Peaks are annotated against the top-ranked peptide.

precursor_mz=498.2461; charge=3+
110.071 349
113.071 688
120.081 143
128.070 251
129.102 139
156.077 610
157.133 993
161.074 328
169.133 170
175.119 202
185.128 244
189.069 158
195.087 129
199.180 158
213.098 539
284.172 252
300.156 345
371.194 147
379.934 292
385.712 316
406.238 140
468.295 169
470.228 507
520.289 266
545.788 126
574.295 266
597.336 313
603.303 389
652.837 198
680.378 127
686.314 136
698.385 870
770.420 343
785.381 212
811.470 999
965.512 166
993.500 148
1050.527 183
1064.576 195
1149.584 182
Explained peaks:
mz,ion
156.077,y1
213.098,y2
603.303,y11++
110.071,Imm-H
161.074,a2
520.289,y5
652.837,y12++
189.069,b2
195.087,y2-H2O
545.788,y10++
Peptide call: GMVDTSRPEPPIGH, fairly confident, 90%
Mods: none
Chemical formula: C63H101N19O21S
Calculated mass: 1491.7140 Da
Intensity explained: 25%
Bonds covered: 6 of 13
Taxon: Mycobacterium tuberculosis
Precursor neutral mass: 1491.716 Da

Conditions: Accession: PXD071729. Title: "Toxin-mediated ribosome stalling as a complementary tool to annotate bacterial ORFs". The sample was sourced from Mycobacterium tuberculosis H37Rv. Peptides were produced with trypsin as the protease. The peptides were measured on Orbitrap Eclipse.